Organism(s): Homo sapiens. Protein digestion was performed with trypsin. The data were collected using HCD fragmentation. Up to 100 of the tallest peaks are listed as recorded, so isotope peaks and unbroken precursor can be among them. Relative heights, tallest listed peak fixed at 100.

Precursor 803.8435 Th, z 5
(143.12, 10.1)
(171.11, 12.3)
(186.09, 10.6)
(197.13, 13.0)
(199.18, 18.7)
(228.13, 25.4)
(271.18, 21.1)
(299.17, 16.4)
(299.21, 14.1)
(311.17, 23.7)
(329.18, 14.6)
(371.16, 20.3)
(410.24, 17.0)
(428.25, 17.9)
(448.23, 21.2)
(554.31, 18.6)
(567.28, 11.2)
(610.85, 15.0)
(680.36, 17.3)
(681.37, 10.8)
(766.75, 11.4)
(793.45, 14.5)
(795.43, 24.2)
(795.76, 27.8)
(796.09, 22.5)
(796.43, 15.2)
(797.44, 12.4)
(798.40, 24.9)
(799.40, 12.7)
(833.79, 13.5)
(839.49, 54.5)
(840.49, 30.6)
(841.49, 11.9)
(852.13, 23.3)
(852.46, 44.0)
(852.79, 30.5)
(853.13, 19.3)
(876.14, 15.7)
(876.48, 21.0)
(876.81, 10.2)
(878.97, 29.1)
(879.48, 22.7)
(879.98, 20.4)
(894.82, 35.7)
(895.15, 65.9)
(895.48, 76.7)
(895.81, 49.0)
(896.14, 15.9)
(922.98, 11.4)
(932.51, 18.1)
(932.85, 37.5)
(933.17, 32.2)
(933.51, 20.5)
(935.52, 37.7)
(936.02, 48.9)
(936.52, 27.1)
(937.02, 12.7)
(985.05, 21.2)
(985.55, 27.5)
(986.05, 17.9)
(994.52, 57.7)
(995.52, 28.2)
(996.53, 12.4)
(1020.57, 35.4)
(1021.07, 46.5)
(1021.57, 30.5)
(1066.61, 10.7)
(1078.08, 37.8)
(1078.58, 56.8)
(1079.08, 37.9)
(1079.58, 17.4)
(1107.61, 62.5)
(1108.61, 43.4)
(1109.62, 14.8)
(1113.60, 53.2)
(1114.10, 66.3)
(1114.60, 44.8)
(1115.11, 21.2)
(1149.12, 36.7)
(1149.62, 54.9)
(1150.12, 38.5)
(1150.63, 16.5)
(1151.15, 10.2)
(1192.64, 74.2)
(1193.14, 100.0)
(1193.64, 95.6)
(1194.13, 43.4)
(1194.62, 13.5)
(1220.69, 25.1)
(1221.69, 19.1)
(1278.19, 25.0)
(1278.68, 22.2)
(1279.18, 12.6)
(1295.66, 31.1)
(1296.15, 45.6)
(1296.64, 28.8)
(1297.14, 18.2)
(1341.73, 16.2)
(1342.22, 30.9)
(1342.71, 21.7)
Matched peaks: 839.49 [y7] | 1066.61 [y9] | 797.44 [y13++] | 878.97 [y14++] | 935.52 [y15++] | 985.05 [y16++] | 1020.57 [y17++] | 1078.08 [y18++] | 1113.60 [y19++] | 1149.12 [y20++] | 1192.64 [y21++] | 795.43 [y21+++] | 852.13 [y23+++] | 1341.73 [y25++] | 894.82 [y25+++] | 932.51 [y26+++] | 228.13 [b3] | 428.25 [b5] | 798.40 [b9] | 994.52 [b11] | 1107.61 [b12] | 1220.69 [b13] | 410.24 [b5-H2O] | 143.12 [int AV-CO] | 171.11 [int AV] | 186.09 [int GAG] | 197.13 [int PV] | 299.17 [int IGAG] | 329.18 [int GAVT] | 371.16 [int PASD] | 567.28 [int PASDPV] | 795.76 [y21+++ isotope] | 796.09 [y21+++ 2nd isotope] | 796.43 [y21+++ 3rd isotope] | 799.40 [b9 isotope] | 840.49 [y7 isotope] | 841.49 [y7 2nd isotope] | 852.46 [y23+++ isotope] | 852.79 [y23+++ 2nd isotope] | 853.13 [y23+++ 3rd isotope] | 879.48 [y14++ isotope] | 879.98 [y14++ 2nd isotope] | 895.15 [y25+++ isotope] | 895.48 [y25+++ 2nd isotope] | 895.81 [y25+++ 3rd isotope] | 932.85 [y26+++ isotope] | 933.17 [y26+++ 2nd isotope] | 933.51 [y26+++ 3rd isotope] | 936.02 [y15++ isotope] | 936.52 [y15++ 2nd isotope] | 937.02 [y15++ 3rd isotope] | 985.55 [y16++ isotope] | 986.05 [y16++ 2nd isotope] | 995.52 [b11 isotope] | 996.53 [b11 2nd isotope] | 1021.07 [y17++ isotope] | 1021.57 [y17++ 2nd isotope] | 1078.58 [y18++ isotope] | 1079.08 [y18++ 2nd isotope] | 1079.58 [y18++ 3rd isotope] | 1108.61 [b12 isotope] | 1109.62 [b12 2nd isotope] | 1114.10 [y19++ isotope] | 1114.60 [y19++ 2nd isotope] | 1115.11 [y19++ 3rd isotope] | 1149.62 [y20++ isotope] | 1150.12 [y20++ 2nd isotope] | 1150.63 [y20++ 3rd isotope] | 1193.14 [y21++ isotope] | 1193.64 [y21++ 2nd isotope] | 1194.13 [y21++ 3rd isotope] | 1221.69 [b13 isotope] | 1342.22 [y25++ isotope] | 1342.71 [y25++ 2nd isotope]
Best hit: VGAVTPASDPVLIIGAGLSAADAVLYARHYNIPVIHAFR - 99%
Modified residues: none; Elemental formula: C185H292N50O50; Calculated monoisotopic mass: 4014.1843 Da; Source protein: Oxidative stress-induced growth inhibitor 1 (OSGIN1, Q9UJX0); Protein positions: 278-316; Organism: Homo sapiens; Measured neutral mass: 4014.181 Da